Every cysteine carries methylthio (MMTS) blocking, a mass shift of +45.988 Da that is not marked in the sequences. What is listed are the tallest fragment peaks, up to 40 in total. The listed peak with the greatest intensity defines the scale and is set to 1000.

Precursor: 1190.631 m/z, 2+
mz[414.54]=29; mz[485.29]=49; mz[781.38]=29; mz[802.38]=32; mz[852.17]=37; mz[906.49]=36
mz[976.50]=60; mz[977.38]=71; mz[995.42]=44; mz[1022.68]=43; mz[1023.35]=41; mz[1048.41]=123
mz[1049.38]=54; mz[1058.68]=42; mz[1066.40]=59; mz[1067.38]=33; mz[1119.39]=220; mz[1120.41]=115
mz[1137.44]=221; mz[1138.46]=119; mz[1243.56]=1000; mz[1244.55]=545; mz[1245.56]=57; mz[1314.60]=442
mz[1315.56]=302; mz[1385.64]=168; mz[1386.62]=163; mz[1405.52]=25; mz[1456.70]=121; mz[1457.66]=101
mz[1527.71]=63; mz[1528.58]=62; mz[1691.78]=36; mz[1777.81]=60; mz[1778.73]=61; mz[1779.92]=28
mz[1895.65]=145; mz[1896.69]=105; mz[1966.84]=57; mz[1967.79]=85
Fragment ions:
- y5, 485.29
- y10, 976.50
- y13 +PAV, 1243.56
- y14 +A, 1314.60
- y15 +A, 1385.64
- y16 +A, 1456.70
- y17 +A, 1527.71
- y19 +SY, 1777.81
- y23++, 1058.68
- b10, 995.42
- b11 +A, 1066.40
- b12 +A, 1137.44
- b20, 1895.65
- b21 +A, 1966.84
- b9-H2O, 906.49
- b10-H2O, 977.38
- b11-H2O, 1048.41
- b12-H2O, 1119.39
- b11-H2O 13C, 1049.38
- b11 13C, 1067.38
- b12-H2O 13C, 1120.41
- b12 13C, 1138.46
- y13 13C, 1244.55
- y14 13C, 1315.56
- y16 13C, 1457.66
- y17 13C, 1528.58
- b20 13C, 1896.69
- b21 13C, 1967.79
First choice: TYAPAVSYAAAAPAVSYAAVAPAVK
ID confidence: 0.90
Also possible: n/a
Chemical formula: C111H170N26O32
Matched intensity: 89%
Bond coverage: 10 of 24
Protein match: Cuticle protein (BEMITA_LOCUS4223, A0A9P0G4C0)
Residues: 82-106
Organism: Bemisia tabaci

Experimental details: Sample from Bemisia tabaci. Sample details: material: whole adult insects; medium: cotton seedlings. The digesting enzyme was trypsin. Acquisition was done on LTQ Orbitrap Velos. Fragment masses are of low resolution, good to about 0.5 m/z.